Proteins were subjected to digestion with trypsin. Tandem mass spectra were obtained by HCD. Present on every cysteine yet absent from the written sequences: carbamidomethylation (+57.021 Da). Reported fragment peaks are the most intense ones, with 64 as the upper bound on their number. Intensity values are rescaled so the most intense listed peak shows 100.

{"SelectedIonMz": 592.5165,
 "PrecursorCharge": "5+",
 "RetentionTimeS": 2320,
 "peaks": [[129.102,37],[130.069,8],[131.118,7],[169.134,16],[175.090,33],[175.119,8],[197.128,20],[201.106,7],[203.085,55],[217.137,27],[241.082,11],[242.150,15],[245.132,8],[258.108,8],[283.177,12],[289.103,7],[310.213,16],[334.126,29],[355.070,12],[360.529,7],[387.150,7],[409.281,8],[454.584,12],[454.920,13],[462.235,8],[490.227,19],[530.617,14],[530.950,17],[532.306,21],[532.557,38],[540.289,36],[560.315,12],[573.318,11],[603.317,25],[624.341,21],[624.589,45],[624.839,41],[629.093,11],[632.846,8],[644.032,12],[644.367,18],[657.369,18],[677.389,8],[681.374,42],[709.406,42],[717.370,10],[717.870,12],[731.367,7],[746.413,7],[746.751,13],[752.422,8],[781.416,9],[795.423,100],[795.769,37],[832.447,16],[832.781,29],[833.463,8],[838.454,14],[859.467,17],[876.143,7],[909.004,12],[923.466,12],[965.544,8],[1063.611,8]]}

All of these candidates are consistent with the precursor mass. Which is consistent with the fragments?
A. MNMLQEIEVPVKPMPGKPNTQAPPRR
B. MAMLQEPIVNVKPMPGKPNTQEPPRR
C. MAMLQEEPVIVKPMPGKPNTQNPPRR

The answer is C. The counts of b and y ions that match are 4 for A, 5 for B and 18 for C.

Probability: 0.99
Fragment annotation: 169.13 is internal PV-CO, 175.09 is a(2), 175.12 is y(1), 197.13 is internal PV, 203.09 is b(2), 217.14 is internal ML-CO, 242.15 is internal LQ, 245.13 is internal ML, 258.11 is internal QE, 283.18 is internal PGK, 310.21 is internal PVI, 334.13 is b(3), 360.53 is y(9)+++, 387.15 is internal QEE, 409.28 is internal PVIV, 454.58 is y(12)+++, 454.92 is y(12)+++ 13C, 530.62 is y(14)+++, 530.95 is y(14)+++ 13C, 540.29 is y(9)++, 573.32 is y(15)+++, 624.34 is y(11)-NH3++, 632.85 is y(11)++, 644.03 is y(17)+++, 644.37 is y(17)+++ 13C, 681.37 is y(12)++, 709.41 is y(19)+++, 752.42 is y(20)+++, 795.42 is y(14)++, 859.47 is y(15)++, 909.00 is y(16)++, 965.54 is y(17)++, 1063.61 is y(19)++